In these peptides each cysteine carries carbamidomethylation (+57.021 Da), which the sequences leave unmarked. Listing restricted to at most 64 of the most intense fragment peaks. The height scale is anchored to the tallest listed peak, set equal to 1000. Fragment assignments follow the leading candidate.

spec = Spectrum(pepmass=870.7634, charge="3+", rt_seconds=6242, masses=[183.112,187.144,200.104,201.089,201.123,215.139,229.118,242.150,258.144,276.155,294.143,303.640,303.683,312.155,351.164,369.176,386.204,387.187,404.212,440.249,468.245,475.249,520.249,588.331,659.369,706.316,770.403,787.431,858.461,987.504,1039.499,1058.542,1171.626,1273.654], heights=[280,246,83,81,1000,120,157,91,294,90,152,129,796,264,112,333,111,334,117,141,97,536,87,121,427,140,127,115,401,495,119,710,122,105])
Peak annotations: internal TL-28 (187.144), internal AQ (200.104), a2 (201.123), internal TL (215.139), b2 (229.118), y2-18 (258.144), y2 (276.155), b3-18 (312.155), b4-18 (369.176), y3-18 (386.204), b4 (387.187), y3 (404.212), b5-18 (468.245), y4 (475.249), y5 (588.331), y6 (659.369), y7-17 (770.403), y7 (787.431), y8 (858.461), y9 (987.504), y10 (1058.542), y11 (1171.626)
Possible sequences: {"EVTGVDFWKEM[+15.9949]TLAEAQALAQEK": "99%"}
Chemical formula: C115H180N28O39S
Calculated monoisotopic mass: 2609.2683 Da
Bond coverage: 12 of 22
Species: Streptococcus mutans
Residues the ladder does not order: E1-V2, T3-G4, V5-T12, E22-K23

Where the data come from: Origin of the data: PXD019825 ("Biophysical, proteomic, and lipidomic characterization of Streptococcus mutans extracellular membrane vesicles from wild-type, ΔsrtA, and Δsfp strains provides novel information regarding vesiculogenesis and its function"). The material is from Streptococcus mutans serotype C. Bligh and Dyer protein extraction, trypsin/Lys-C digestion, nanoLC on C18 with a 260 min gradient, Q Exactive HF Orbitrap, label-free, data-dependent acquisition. Sample conditions: material: cytoplasmic membrane; medium: Terleckyj defined medium; genotype: wild type. Enzymatic digestion was performed using trypsin. Mass spectrometer used: Q Exactive HF.